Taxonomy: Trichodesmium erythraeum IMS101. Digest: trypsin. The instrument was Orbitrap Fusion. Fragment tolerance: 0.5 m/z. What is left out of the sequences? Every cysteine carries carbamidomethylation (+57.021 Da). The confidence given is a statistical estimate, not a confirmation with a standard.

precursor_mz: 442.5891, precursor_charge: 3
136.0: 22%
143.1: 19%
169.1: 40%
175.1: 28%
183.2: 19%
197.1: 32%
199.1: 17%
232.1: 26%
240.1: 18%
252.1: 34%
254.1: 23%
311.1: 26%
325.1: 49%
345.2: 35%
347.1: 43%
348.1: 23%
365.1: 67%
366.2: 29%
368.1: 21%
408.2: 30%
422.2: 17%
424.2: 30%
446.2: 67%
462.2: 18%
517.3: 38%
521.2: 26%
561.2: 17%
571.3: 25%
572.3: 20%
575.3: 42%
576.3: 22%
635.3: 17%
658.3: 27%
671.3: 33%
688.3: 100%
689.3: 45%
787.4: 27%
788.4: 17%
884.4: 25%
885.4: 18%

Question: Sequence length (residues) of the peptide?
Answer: Its length is 14 residues.

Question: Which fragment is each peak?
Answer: 143.1 -> b2, 175.1 -> y1, 232.1 -> y2, 325.1 -> b4-H2O, 345.2 -> y3, 424.2 -> b5-H2O, 446.2 -> y4, 517.3 -> y5, 521.2 -> b6-H2O, 688.3 -> y7, 689.3 -> y7 M+1, 787.4 -> y8, 788.4 -> y8 M+1, 884.4 -> y9, 885.4 -> y9 M+1

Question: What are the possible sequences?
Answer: AAISVPVGNATLGR
Posterior probability: 99%
Other contenders: nothing close